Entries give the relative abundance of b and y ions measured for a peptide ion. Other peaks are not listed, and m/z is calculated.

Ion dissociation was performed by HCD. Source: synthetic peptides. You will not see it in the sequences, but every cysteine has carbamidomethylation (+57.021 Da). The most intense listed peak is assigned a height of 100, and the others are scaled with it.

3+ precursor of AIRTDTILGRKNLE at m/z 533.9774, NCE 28
m=148.060 h=41 <y1+> / m=185.128 h=4 <b2+> / m=261.145 h=22 <y2+> / m=329.680 h=19 <b6++> / m=341.230 h=4 <b3+>
m=358.706 h=9 <y6++> / m=375.187 h=4 <y3+> / m=386.222 h=10 <b7++> / m=415.248 h=47 <y7++> / m=442.764 h=6 <b8++>
m=471.790 h=12 <y8++> / m=503.282 h=4 <y4+> / m=522.314 h=82 <y9++> / m=549.325 h=8 <b10++> / m=557.304 h=51 <b5+>
m=579.828 h=1 <y10++> / m=613.372 h=26 <b11++> / m=630.351 h=9 <y11++> / m=658.352 h=100 <b6+> / m=670.394 h=38 <b12++>
m=708.402 h=3 <y12++> / m=716.405 h=55 <y6+> / m=726.936 h=31 <b13++> / m=771.436 h=69 <b7+> / m=829.489 h=54 <y7+>
m=884.520 h=3 <b8+> / m=942.573 h=3 <y8+>

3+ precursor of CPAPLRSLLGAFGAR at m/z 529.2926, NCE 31
m=175.119 h=2 <y1+> / m=225.627 h=3 <y4++> / m=258.091 h=6 <b2+> / m=303.178 h=5 <y3+> / m=329.128 h=22 <b3+>
m=346.198 h=1 <y7++> / m=391.703 h=2 <b7++> / m=448.245 h=5 <b8++> / m=450.246 h=8 <y4+> / m=504.787 h=2 <b9++>
m=521.283 h=5 <y5+> / m=524.307 h=3 <y10++> / m=533.297 h=1 <b10++> / m=578.305 h=27 <y6+> / m=580.849 h=3 <y11++>
m=629.375 h=100 <y12++> / m=664.893 h=67 <y13++> / m=691.389 h=11 <y7+> / m=713.420 h=40 <y14++> / m=891.505 h=2 <y9+>
m=895.482 h=3 <b8+> / m=1008.566 h=1 <b9+>

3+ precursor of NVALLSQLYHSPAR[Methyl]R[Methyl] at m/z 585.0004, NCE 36
m=189.135 h=19 <y1+> / m=214.119 h=29 <b2+> / m=285.156 h=18 <b3+> / m=376.220 h=2 <y6++> / m=398.240 h=3 <b4+>
m=457.751 h=4 <y7++> / m=514.293 h=4 <y8++> / m=527.341 h=3 <y4+> / m=578.323 h=6 <y9++> / m=614.373 h=3 <y5+>
m=621.839 h=36 <y10++> / m=678.381 h=39 <y11++> / m=726.414 h=5 <b7+> / m=734.923 h=35 <y12++> / m=751.432 h=3 <y6+>
m=770.441 h=100 <y13++>

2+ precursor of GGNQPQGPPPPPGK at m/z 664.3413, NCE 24
m=115.050 h=2 <b2+> / m=147.113 h=3 <y1+> / m=204.134 h=1 <y2+> / m=229.093 h=10 <b3+> / m=301.187 h=15 <y3+>
m=357.152 h=38 <b4+> / m=398.240 h=20 <y4+> / m=454.204 h=3 <b5+> / m=486.269 h=24 <y10++> / m=495.293 h=15 <y5+>
m=550.298 h=7 <y11++> / m=582.263 h=9 <b6+> / m=592.345 h=8 <y6+> / m=607.320 h=3 <y12++> / m=639.284 h=10 <b7+>
m=689.398 h=20 <y7+> / m=736.337 h=3 <b8+> / m=746.420 h=19 <y8+> / m=833.390 h=6 <b9+> / m=874.478 h=6 <y9+>
m=930.443 h=9 <b10+> / m=971.531 h=100 <y10+> / m=1027.496 h=7 <b11+> / m=1099.589 h=2 <y11+> / m=1181.570 h=6 <b13+>

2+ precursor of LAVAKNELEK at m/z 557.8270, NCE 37
m=147.113 h=33 <y1+> / m=185.128 h=100 <b2+> / m=276.155 h=17 <y2+> / m=284.197 h=22 <b3+> / m=355.234 h=4 <b4+>
m=380.714 h=10 <y6++> / m=389.239 h=13 <y3+> / m=416.232 h=27 <y7++> / m=465.766 h=31 <y8++> / m=501.285 h=30 <y9++>
m=518.282 h=12 <y4+> / m=597.372 h=2 <b6+> / m=632.325 h=49 <y5+> / m=726.414 h=10 <b7+> / m=760.420 h=45 <y6+>
m=831.457 h=92 <y7+> / m=839.499 h=3 <b8+> / m=930.525 h=36 <y8+> / m=1001.563 h=14 <y9+>

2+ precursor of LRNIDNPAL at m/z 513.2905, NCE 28
m=132.102 h=4 <y1+> / m=300.192 h=14 <y3+> / m=363.698 h=24 <b6++> / m=412.225 h=20 <b7++> / m=447.743 h=4 <b8++>
m=497.319 h=2 <b4+> / m=612.346 h=9 <b5+> / m=726.389 h=100 <b6+> / m=894.479 h=8 <b8+>

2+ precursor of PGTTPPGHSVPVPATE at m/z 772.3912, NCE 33
m=148.060 h=8 <y1+> / m=155.081 h=6 <b2+> / m=249.108 h=52 <y2+> / m=256.129 h=8 <b3+> / m=320.145 h=6 <y3+>
m=357.177 h=8 <b4+> / m=373.185 h=2 <b8++> / m=416.701 h=6 <b9++> / m=417.198 h=100 <y4+> / m=454.230 h=2 <b5+>
m=466.235 h=11 <b10++> / m=514.762 h=6 <b11++> / m=516.266 h=2 <y5+> / m=564.296 h=11 <b12++> / m=608.304 h=2 <b7+>
m=612.822 h=3 <b13++> / m=613.319 h=9 <y6+> / m=648.341 h=3 <b14++> / m=745.363 h=7 <b8+> / m=832.395 h=8 <b9+>
m=931.463 h=25 <b10+> / m=1028.516 h=6 <b11+> / m=1090.553 h=2 <y11+> / m=1127.584 h=43 <b12+> / m=1187.605 h=11 <y12+>
m=1295.674 h=3 <b14+>

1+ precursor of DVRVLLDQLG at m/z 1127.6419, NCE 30
m=215.103 h=2 <b2+> / m=371.204 h=7 <b3+> / m=470.272 h=6 <b4+> / m=583.356 h=3 <b5+> / m=696.440 h=19 <b6+>
m=811.467 h=100 <b7+> / m=913.547 h=5 <y8+> / m=939.526 h=6 <b8+> / m=1012.615 h=90 <y9+> / m=1052.610 h=6 <b9+>

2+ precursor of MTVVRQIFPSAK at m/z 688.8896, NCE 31
m=147.113 h=31 <y1+> / m=218.150 h=26 <y2+> / m=233.095 h=9 <b2+> / m=305.182 h=8 <y3+> / m=332.164 h=6 <b3+>
m=402.235 h=70 <y4+> / m=414.742 h=4 <b7++> / m=488.276 h=2 <b8++> / m=523.311 h=2 <y9++> / m=549.303 h=16 <y5+>
m=572.846 h=4 <y10++> / m=587.333 h=4 <b5+> / m=623.369 h=8 <y11++> / m=715.392 h=9 <b6+> / m=790.446 h=2 <y7+>
m=828.476 h=37 <b7+> / m=946.547 h=8 <y8+> / m=975.544 h=100 <b8+> / m=1045.615 h=3 <y9+> / m=1144.684 h=4 <y10+>
m=1159.629 h=15 <b10+> / m=1230.666 h=24 <b11+> / m=1245.731 h=2 <y11+>

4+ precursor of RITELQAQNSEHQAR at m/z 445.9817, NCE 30
m=175.119 h=8 <y1+> / m=246.156 h=9 <y2+> / m=256.140 h=5 <y4++> / m=270.192 h=6 <b2+> / m=307.187 h=2 <b5++>
m=364.178 h=7 <y6++> / m=371.240 h=12 <b3+> / m=374.215 h=15 <y3+> / m=421.199 h=14 <y7++> / m=485.228 h=6 <y8++>
m=500.283 h=100 <b4+> / m=511.274 h=21 <y4+> / m=520.747 h=31 <y9++> / m=584.776 h=5 <y10++> / m=613.367 h=35 <b5+>
m=640.316 h=7 <y5+> / m=641.318 h=4 <y11++> / m=727.348 h=16 <y6+> / m=741.425 h=8 <b6+> / m=841.391 h=24 <y7+>
m=969.450 h=4 <y8+>

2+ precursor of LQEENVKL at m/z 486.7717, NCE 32
m=132.102 h=29 <y1+> / m=242.150 h=60 <b2+> / m=260.197 h=77 <y2+> / m=359.265 h=11 <y3+> / m=371.193 h=7 <b3+>
m=421.224 h=34 <b7++> / m=430.230 h=53 <y7++> / m=473.308 h=16 <y4+> / m=602.351 h=18 <y5+> / m=614.278 h=4 <b5+>
m=731.393 h=100 <y6+> / m=841.441 h=13 <b7+> / m=859.452 h=31 <y7+>

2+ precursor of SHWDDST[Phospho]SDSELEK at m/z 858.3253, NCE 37
m=147.113 h=12 <y1+> / m=225.098 h=100 <b2+> / m=276.155 h=9 <y2+> / m=389.239 h=10 <y3+> / m=411.178 h=16 <b3+>
m=518.282 h=5 <y4+> / m=526.204 h=5 <b4+> / m=605.314 h=15 <y5+> / m=641.231 h=9 <b5+> / m=807.373 h=8 <y7+>